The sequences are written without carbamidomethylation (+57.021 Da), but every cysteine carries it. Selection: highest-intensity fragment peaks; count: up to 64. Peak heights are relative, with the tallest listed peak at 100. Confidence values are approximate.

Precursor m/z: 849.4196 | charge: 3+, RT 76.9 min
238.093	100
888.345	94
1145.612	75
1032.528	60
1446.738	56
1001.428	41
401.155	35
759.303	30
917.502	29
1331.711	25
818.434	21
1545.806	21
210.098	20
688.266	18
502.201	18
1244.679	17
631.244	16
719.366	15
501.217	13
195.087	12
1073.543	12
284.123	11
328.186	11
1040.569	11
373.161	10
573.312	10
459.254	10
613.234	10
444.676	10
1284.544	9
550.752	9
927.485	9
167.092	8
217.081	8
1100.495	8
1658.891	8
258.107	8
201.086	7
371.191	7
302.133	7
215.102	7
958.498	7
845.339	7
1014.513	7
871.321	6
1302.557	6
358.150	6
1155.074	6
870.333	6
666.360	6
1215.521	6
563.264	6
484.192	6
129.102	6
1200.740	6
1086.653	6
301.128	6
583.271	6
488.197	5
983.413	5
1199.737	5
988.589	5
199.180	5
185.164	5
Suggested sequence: (+43.01)-GHYTEGAELVDSVLDVVRKEAES (99%)
Mods: carbamylation on the N-terminus
Monoisotopic mass: 2545.2296 Da
Precursor mass error: +2.9 ppm
Labelled peaks:
  201.086 internal AE
  210.098 a2
  215.102 internal VD
  217.081 y2-H2O
  238.093 b2
  258.107 internal EGA
  284.123 internal VDS-H2O
  301.128 internal HY
  302.133 internal VDS
  328.186 internal LVD
  371.191 internal GAEL
  373.161 a3
  401.155 b3
  444.676 b8(2+)
  459.254 y8(2+)
  484.192 b4-H2O
  501.217 b9(2+)
  502.201 b4
  550.752 b10(2+)
  563.264 y5
  573.312 y10(2+)
  613.234 b5-H2O
  631.244 b5
  666.360 y12(2+)
  688.266 b6
  719.366 y6
  759.303 b7
  818.434 y7
  870.333 b8-H2O
  888.345 b8
  917.502 y8
  958.498 y18(2+)
  983.413 b9-H2O
  1001.428 b9
  1014.513 y9-H2O
  1032.528 y9
  1073.543 y20(2+)
  1100.495 b10
  1145.612 y10
  1155.074 y21(2+)
  1215.521 b11
  1244.679 y11
  1284.544 b12-H2O
  1302.557 b12
  1331.711 y12
  1446.738 y13
  1545.806 y14
  1658.891 y15

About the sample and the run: Organism(s): Homo sapiens. Sample details: clinical group: histologically normal; time: fetal; material: testis; extract: basic reversed-phase peptide fractionation; method: basic reversed-phase fractionation, LTQ Orbitrap Elite; fraction: 07. Fragmentation: HCD.